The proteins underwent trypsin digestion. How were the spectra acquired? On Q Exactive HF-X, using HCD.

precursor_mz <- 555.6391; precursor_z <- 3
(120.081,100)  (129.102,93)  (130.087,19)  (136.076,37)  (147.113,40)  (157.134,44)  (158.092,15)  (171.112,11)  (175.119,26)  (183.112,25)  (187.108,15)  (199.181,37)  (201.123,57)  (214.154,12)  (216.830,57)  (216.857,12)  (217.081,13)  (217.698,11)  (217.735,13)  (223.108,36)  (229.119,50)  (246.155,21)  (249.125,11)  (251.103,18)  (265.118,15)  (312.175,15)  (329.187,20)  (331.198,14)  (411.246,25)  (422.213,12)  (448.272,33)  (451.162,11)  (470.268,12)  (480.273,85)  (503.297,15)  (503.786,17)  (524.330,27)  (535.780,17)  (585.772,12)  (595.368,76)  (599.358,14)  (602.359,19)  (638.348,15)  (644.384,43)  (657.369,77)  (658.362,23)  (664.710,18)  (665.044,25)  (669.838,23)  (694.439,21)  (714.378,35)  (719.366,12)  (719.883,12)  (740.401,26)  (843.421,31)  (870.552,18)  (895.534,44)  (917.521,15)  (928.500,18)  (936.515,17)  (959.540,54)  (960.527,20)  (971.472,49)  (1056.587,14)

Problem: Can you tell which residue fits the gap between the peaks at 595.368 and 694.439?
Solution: Gap: 99.071 | Match: valine (V) | Residue mass: 99.068

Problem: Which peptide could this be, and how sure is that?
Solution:
1) DLRLTDEQVALVHR | 99%

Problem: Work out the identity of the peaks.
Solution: y5 = 595.368; a2 = 201.123; b2 = 229.119; b8 = 971.472; b6 = 714.378; b7 = 843.421; y4 = 524.330; y1 = 175.119; y3 = 411.246; y6 = 694.439; b9(2+) = 535.780; y1-NH3 = 158.092; y2 = 312.175; b5 = 599.358; b7(2+) = 422.213

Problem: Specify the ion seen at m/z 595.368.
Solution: Peak at m/z 595.368, assigned y5: the last 5 residues (ALVHR), charge 1+.